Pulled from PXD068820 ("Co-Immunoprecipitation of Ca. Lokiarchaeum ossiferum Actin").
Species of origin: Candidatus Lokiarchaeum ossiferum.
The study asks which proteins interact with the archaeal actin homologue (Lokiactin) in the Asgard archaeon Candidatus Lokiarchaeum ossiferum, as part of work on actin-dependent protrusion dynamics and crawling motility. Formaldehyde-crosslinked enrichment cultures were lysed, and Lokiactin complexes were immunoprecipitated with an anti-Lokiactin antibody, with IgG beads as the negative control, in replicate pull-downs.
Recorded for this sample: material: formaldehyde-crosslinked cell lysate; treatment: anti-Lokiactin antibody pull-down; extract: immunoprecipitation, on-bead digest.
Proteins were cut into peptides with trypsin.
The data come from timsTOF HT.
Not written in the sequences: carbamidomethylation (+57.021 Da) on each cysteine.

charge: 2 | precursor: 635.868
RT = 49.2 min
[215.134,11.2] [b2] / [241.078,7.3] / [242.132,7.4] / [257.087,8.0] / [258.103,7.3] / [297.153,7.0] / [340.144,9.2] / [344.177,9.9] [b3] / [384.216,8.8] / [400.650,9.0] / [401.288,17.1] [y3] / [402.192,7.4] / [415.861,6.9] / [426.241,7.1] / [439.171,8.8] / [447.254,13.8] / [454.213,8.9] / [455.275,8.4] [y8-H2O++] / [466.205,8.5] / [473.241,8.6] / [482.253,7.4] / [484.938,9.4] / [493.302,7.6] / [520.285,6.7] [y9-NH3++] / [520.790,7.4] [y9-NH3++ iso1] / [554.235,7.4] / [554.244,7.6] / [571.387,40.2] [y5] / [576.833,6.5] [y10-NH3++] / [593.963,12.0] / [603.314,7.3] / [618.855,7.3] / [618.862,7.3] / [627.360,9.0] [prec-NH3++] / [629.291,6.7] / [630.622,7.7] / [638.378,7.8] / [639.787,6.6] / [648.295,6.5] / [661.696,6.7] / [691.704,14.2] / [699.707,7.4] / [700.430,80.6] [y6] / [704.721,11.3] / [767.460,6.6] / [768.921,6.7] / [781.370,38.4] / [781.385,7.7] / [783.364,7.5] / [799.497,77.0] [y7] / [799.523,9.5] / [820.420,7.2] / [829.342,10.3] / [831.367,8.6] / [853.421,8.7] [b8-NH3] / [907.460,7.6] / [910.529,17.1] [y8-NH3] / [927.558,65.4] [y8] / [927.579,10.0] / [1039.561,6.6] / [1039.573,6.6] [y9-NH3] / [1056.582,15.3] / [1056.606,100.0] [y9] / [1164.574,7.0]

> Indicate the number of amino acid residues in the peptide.
11 residues.

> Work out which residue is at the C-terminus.
That is arginine (R).

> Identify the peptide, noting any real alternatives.
TIEQVEGILIR, probability 0.99

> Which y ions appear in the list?
y3, y5, y6, y7, y8 and y9.

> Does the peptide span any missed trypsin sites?
No missed sites.